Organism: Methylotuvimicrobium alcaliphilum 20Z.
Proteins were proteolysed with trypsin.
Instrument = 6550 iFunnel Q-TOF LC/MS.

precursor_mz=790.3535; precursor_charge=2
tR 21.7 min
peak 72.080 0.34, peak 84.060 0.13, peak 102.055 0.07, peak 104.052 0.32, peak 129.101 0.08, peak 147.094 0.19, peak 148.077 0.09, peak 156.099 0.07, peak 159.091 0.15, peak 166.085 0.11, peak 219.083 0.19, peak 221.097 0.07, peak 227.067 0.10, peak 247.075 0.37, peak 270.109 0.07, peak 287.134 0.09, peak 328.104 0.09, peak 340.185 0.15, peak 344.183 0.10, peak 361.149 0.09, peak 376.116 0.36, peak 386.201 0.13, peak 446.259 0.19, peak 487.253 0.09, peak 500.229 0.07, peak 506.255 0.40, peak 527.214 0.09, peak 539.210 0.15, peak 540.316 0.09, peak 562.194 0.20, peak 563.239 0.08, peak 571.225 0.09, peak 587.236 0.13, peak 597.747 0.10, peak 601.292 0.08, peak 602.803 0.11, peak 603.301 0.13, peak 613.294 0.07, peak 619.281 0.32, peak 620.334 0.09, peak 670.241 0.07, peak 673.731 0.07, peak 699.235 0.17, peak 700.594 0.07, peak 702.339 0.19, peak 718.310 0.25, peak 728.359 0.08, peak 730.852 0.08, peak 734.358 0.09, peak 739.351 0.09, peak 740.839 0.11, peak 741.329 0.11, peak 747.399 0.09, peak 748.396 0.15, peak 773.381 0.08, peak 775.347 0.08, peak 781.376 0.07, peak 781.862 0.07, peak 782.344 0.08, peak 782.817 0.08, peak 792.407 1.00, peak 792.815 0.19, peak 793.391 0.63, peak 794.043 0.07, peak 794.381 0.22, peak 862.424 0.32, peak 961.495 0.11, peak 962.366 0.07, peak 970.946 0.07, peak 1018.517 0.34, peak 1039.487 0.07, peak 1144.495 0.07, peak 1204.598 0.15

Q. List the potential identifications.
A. MDEWGVDGAISGSQK (prob. 0.99)

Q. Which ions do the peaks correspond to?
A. imm(V) (72.080), imm(E) (102.055), imm(M) (104.052), y1-H2O (129.101), imm(W) (159.091), a2 (219.083), b2 (247.075), b3 (376.116), y5 (506.255), b4 (562.194), y12++ (602.803), y12++ iso1 (603.301), y8 (747.399), y9 (862.424), y10 (961.495), y11 (1018.517), y12 (1204.598)

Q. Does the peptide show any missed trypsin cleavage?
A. Count: 0.